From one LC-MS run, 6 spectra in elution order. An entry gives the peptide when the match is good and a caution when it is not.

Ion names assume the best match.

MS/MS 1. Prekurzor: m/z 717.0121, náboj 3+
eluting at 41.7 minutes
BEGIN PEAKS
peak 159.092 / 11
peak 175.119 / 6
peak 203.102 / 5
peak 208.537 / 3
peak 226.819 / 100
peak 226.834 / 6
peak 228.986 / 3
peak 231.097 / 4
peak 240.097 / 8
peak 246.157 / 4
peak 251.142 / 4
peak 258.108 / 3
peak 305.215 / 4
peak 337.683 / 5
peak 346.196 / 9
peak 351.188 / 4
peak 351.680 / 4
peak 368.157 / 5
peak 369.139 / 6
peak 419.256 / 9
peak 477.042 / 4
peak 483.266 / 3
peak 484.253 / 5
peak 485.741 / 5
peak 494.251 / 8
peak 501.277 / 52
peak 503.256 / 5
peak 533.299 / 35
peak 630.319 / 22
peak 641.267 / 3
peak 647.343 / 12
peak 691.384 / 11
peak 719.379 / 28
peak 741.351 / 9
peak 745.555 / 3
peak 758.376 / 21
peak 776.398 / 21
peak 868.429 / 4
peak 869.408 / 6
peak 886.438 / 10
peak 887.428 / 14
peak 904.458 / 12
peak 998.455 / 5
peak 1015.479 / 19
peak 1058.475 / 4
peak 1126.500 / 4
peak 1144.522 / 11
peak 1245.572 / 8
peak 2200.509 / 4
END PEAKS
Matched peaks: y1 +R (175.119), y2 +A (246.157), y5 +PSA (501.277), y5++ (251.142), y6 +E (630.319), y7 +Q (758.376), y8 +Q (886.438), y9 +Q[+0.9840] (1015.479), y10 +E (1144.522), y11 +T (1245.572), b1 +[+304.2071]-N (419.256), b2 +N (533.299), b3 +W (719.379), b4 +G (776.398), b5 +Q (904.458), y5-H2O (483.266), y5-NH3 (484.253), y7-NH3 (741.351), y8-H2O (868.429), y8-NH3 (869.408), y9-NH3 (998.455), b5-NH3 (887.428), a3 (691.384), TE-CO internal (203.102), TE internal (231.097), Q[+0.9840]Q internal (258.108), Imm-W (159.092), whole tag (305.215)
Peptide matches:
- [+304.2071]-NNWGQTEQ[+0.9840]QQEPSAAR, 95%
Backbone bonds with an ion: 13 of 15

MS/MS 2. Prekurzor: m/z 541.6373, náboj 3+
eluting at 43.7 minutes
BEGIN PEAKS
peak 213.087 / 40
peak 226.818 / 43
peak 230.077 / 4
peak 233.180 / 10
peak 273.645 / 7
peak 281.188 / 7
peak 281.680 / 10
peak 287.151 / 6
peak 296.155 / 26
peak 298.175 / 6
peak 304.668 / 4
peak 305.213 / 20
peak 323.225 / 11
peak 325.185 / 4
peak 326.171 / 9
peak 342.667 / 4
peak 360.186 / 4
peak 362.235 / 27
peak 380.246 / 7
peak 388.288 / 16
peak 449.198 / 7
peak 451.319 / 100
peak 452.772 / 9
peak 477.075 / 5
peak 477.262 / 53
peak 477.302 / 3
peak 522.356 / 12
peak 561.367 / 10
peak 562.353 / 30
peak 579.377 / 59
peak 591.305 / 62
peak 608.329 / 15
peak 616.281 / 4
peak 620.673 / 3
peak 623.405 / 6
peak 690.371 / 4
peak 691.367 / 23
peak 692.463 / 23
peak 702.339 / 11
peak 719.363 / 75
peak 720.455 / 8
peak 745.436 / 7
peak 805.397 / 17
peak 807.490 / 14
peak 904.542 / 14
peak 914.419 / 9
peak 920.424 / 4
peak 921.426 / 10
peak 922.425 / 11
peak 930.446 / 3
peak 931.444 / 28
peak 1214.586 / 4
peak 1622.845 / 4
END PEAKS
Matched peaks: y1 +K[+304.2071] (451.319), y2 +Q (579.377), y3 +I (692.463), y4 +D (807.490), y5 +P (904.542), y5++ (452.772), b1 +[+304.2071]-G (362.235), b2 +N[+0.9840] (477.262), b3 +N (591.305), b4 +Q (719.363), b6 +PD (931.444), y2-H2O (561.367), y2-NH3 (562.353), y2-NH3++ (281.680), b4-NH3 (702.339), b6-NH3 (914.419), a4 (691.367), PD internal (213.087), N[+0.9840]N internal (230.077), PDI internal (326.171), whole tag (305.213)
Peptide matches:
- [+304.2071]-GN[+0.9840]NQPDIQK[+304.2071], 98%
Backbone bonds with an ion: 8 of 8

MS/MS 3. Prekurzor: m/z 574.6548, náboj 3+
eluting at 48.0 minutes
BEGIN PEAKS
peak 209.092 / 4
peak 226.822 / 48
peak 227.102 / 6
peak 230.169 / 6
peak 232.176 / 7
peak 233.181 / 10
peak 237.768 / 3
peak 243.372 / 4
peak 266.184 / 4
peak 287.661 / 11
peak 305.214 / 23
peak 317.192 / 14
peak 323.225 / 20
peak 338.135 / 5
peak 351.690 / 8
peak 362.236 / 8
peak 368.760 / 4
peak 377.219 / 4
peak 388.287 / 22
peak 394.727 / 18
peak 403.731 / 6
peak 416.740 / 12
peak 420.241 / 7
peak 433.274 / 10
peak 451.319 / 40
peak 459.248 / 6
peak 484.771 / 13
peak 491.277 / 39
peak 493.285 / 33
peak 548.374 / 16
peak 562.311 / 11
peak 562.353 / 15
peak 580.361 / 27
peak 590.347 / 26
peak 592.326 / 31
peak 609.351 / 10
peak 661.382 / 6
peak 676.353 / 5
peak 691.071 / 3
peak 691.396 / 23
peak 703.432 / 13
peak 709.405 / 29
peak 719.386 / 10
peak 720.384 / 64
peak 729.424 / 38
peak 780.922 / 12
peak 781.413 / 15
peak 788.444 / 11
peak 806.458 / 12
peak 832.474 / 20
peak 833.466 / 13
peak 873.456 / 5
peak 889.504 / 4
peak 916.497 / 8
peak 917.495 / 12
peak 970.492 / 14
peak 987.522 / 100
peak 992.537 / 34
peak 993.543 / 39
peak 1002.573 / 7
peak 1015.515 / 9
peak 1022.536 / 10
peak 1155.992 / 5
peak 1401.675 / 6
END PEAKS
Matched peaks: y1 +K[+304.2071] (451.319), y2 +E (580.361), y3 +E (709.405), y4 +P (806.458), y4++ (403.731), y6 +LT[-18.0106] (1002.573), b1 +[+304.2071]-G (362.236), b2 +E (491.277), b3 +T (592.326), b4 +Q (720.384), b5 +L (833.466), b6 +T[-18.0106] (916.497), y2-H2O (562.353), y3-H2O (691.396), y4-H2O (788.444), y4-H2O++ (394.727), whole tag (305.214)
Peptide matches:
- [+304.2071]-GETQLT[-18.0106]PEEK[+304.2071], 90%
Backbone bonds with an ion: 9 of 9

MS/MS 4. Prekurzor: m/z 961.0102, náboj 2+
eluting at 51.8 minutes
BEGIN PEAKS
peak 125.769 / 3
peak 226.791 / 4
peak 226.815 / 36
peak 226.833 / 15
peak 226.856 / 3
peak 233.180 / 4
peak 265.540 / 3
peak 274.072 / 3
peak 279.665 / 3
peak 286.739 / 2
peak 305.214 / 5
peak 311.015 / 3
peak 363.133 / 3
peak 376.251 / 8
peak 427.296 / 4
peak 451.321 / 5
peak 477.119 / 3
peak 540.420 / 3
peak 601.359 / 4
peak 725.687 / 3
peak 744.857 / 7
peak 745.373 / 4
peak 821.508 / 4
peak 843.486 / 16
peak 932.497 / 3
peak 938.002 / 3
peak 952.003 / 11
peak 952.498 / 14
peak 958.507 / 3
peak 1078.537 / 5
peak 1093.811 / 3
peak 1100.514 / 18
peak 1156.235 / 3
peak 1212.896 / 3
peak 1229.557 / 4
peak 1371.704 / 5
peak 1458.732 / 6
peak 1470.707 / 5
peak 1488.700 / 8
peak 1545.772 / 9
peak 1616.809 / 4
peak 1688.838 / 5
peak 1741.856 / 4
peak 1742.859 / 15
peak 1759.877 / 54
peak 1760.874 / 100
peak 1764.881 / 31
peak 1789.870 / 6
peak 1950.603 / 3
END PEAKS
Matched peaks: y1 +K[+304.2071] (451.321), y4 +EIQ (821.508), y5 +D[+21.9819] (958.507), y9 (1371.704), y10 +S (1458.732), y11 +S (1545.772), b1 +[+304.2071]-A (376.251), b8 (1100.514), b9 +E (1229.557), b11 +IQ (1470.707), precursor-H2O++ (952.003), precursor-NH3++ (952.498), whole tag (305.214)
Peptide matches:
- [+304.2071]-ASSGLNEDEIQK[+304.2071] with a sodium ion in place of a proton (+21.982 Da); the site is not settled, 90%

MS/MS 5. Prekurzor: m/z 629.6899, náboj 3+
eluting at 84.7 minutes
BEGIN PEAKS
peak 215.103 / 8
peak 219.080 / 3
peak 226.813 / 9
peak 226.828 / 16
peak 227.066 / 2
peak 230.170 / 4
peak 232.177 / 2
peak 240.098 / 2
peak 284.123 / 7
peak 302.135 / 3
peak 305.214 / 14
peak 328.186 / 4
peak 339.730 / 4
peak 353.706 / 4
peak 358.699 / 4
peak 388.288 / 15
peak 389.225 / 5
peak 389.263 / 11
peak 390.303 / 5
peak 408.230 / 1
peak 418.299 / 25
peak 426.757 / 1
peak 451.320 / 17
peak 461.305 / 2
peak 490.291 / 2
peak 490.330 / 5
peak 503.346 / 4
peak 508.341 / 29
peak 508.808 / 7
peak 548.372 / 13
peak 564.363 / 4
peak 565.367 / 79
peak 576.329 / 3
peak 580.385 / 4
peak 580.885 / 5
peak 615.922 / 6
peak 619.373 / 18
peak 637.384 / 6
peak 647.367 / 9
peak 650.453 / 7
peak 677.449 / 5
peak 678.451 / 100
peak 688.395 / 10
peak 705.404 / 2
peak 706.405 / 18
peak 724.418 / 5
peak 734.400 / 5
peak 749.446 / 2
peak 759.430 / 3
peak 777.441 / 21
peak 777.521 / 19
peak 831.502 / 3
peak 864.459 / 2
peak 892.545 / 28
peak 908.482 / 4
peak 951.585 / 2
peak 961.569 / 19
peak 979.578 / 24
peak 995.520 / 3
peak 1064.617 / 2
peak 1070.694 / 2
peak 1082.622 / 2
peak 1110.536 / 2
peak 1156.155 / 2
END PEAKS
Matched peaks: -
Peptide matches: unidentified

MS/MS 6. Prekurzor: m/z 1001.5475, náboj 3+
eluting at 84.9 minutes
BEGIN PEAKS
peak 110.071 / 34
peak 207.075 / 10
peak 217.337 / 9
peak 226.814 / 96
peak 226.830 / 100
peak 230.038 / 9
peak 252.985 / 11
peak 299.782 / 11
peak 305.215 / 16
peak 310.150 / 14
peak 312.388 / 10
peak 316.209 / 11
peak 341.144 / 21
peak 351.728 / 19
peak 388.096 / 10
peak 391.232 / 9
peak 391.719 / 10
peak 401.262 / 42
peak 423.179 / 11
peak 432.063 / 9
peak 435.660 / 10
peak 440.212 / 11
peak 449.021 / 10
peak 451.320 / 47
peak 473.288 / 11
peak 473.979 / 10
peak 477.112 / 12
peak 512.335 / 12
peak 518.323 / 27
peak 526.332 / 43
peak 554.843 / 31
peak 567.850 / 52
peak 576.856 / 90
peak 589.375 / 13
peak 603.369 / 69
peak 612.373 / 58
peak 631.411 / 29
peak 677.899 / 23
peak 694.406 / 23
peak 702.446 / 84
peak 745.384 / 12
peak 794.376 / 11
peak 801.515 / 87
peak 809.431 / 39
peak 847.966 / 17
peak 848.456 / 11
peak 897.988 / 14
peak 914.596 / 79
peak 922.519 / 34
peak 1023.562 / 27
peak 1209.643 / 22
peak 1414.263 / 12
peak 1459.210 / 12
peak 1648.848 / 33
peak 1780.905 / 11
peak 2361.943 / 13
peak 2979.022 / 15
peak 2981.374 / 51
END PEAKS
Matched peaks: y1 +K[+304.2071] (451.320), y3 +QN[+0.9840] (694.406), y4 +D (809.431), y5 +I (922.519), y6 +T (1023.562), y7 +W (1209.643), y12 (1648.848), b3 +[+304.2071]-AAA (518.323), b4 +I (631.411), b5 +A (702.446), b6 +V (801.515), b7 +I (914.596), b8++ +H (526.332), b9++ +T (576.856), b10++ +A (612.373), b11++ +M (677.899), b15++ (847.966), b9-H2O++ (567.850), b10-H2O++ (603.369), HTA internal (310.150), PAGD internal (341.144), PAGDV internal (440.212), Imm-H (110.071), whole tag (305.215)
Peptide matches:
- [+304.2071]-AAAIAVIHTAMPAGDVWTIDQN[+0.9840]K[+304.2071], 75%
- [+304.2071]-AAAIAVIHTAMPAGDVWTIDQ[+0.9840]NK[+304.2071], 25%

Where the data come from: Digestion: trypsin. Tandem mass spectra were obtained on Orbitrap Fusion Lumos.